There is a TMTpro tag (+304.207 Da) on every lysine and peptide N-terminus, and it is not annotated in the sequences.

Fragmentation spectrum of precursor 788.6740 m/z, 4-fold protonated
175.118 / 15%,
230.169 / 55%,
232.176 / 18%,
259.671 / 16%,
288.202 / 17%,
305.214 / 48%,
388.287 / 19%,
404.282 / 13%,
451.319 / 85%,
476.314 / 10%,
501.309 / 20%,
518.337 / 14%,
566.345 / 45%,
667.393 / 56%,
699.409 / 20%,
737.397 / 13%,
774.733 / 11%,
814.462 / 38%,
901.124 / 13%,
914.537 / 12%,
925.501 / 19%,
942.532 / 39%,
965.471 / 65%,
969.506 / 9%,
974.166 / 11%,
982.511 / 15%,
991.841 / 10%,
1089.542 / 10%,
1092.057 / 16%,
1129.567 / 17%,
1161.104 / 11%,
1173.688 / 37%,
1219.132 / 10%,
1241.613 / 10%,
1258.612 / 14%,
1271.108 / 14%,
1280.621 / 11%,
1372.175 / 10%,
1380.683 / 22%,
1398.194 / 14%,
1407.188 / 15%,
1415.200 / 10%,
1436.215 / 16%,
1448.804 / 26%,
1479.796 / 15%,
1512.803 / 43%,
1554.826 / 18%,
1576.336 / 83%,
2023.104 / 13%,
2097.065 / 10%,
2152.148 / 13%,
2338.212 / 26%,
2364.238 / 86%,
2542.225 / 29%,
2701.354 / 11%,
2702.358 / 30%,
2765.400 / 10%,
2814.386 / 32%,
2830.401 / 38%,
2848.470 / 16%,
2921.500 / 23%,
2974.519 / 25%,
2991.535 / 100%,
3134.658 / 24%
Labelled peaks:
259.671	b2^2
305.214	tag ion
451.319	y1
501.309	b2-NH3
518.337	b2
566.345	y2
667.393	y3
699.409	b4-NH3
814.462	y4
901.124	b18^3
914.537	a6
925.501	b6-NH3
942.532	b6
982.511	y6-H2O
1129.567	y7
1161.104	b15-NH3^2
1258.612	y8
1576.336	parent^2
2023.104	b12
2097.065	y12
2152.148	b13
2338.212	b15
2701.354	b18
2702.358	b18 M+1
Proposed sequence: GRPTPEITW(diox)SKEEGEFTDK (0.75); or something else (0.25)
Measured neutral mass: 3150.667 Da

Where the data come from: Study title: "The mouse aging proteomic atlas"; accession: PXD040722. Source species: Mus musculus. Sample details: strain: C57BL/6J; genotype: wild type; mixed in run: ages 6, 15, 24 and 30 months. The peptides result from digestion with trypsin. Mass spectrometer used: Orbitrap Fusion Lumos.